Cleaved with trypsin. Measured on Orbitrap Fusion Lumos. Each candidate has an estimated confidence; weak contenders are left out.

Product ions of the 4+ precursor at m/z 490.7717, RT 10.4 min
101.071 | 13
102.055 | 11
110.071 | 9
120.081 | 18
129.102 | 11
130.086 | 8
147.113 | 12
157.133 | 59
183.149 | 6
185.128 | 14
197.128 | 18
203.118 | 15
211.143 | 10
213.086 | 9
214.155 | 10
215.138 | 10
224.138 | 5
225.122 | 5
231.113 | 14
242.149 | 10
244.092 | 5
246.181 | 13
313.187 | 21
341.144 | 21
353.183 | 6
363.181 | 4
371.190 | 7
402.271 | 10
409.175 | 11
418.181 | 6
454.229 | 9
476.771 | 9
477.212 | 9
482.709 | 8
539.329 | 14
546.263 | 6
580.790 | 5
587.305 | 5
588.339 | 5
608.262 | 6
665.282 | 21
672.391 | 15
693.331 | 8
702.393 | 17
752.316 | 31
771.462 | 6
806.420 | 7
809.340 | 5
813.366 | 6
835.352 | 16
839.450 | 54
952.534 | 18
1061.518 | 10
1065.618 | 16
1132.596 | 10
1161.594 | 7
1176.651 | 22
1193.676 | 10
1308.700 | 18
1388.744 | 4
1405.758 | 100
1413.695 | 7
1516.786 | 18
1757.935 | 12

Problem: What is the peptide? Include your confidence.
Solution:
#1 AIQLEPDQIIHYHGVVK | 0.99

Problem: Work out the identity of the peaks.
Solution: [(101.071, "imm. Q"), (102.055, "imm. E"), (110.071, "imm. H"), (129.102, "y1-H2O"), (130.086, "y1-NH3"), (147.113, "y1"), (157.133, "a2"), (185.128, "b2"), (213.086, "int. PD"), (214.155, "int. IQ-CO"), (242.149, "int. IQ"), (244.092, "int. DQ"), (246.181, "y2"), (313.187, "b3"), (341.144, "int. PDQ"), (353.183, "int. QLE-H2O"), (371.190, "int. QLE"), (402.271, "y4"), (454.229, "int. PDQI"), (476.771, "y8++"), (539.329, "y5"), (702.393, "y6"), (839.450, "y7"), (952.534, "y8"), (1065.618, "y9"), (1176.651, "y10-NH3"), (1193.676, "y10"), (1308.700, "y11"), (1405.758, "y12"), (1516.786, "y13-H2O"), (1757.935, "y15-H2O")]